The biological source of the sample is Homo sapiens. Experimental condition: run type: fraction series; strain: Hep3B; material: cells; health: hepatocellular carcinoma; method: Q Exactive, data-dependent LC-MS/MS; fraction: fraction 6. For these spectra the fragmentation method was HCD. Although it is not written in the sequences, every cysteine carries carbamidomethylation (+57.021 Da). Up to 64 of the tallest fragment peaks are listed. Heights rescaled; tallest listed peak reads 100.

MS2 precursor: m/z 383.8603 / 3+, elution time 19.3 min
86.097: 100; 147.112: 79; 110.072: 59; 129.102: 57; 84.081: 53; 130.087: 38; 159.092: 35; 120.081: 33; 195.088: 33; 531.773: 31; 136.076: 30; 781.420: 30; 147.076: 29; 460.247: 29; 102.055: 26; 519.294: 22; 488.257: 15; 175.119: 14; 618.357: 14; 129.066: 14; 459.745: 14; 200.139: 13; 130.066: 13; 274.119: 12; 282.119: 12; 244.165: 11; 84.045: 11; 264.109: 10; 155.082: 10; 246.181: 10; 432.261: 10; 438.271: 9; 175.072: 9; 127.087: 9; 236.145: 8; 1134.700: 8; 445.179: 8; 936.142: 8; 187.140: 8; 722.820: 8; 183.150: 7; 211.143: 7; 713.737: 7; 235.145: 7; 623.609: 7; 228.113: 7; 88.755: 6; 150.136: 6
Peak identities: 84.081 [imm. K-NH3] | 110.072 [imm. H] | 129.102 [y1-H2O] | 130.087 [y1-NH3] | 136.076 [imm. Y] | 147.076 [a2] | 147.112 [y1] | 159.092 [imm. W] | 175.072 [b2] | 195.088 [internal GH] | 246.181 [y2] | 264.109 [internal SGH-H2O] | 274.119 [internal SW] | 282.119 [internal SGH] | 432.261 [y3] | 459.745 [y7++] | 488.257 [y8++] | 519.294 [y4] | 531.773 [y9++] | 618.357 [y5] | 781.420 [y6]
Assignment: SSGHYVSWVK
Est. probability: 0.99
Modified residues: none
Molecular formula: C53H76N14O15
Precursor mass error: -2.1 ppm
Share of listed intensity explained: 60%